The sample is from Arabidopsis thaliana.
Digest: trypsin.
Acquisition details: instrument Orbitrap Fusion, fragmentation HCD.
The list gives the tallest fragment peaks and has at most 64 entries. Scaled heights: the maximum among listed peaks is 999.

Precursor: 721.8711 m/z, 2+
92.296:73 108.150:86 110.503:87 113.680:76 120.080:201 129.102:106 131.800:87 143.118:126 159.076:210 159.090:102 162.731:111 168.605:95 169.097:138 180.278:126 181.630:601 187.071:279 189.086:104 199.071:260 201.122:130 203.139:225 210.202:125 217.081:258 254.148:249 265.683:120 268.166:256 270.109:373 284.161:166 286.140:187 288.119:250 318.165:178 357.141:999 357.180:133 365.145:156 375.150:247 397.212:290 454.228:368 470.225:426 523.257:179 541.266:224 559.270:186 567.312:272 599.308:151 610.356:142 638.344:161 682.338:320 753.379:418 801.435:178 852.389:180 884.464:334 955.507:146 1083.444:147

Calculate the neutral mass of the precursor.
The neutral mass is 1441.728 Da, from (m/z − 1.00728) × 2.

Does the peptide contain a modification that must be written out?
None.

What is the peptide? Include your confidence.
DTASIAPAVEGIDAL (prob. 99%)

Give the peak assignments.
189.086: a_2
199.071: b_2-H2O
203.139: y_2
217.081: b_2
268.166: internal-PAV
270.109: b_3-H2O
286.140: internal-VEG
288.119: b_3
318.165: y_3
357.141: b_4-H2O
375.150: b_4
454.228: internal-PAVEG
470.225: b_5-H2O
541.266: b_6-H2O
559.270: b_6
567.312: internal-PAVEGI
599.308: y_6-H2O
884.464: y_9
955.507: y_10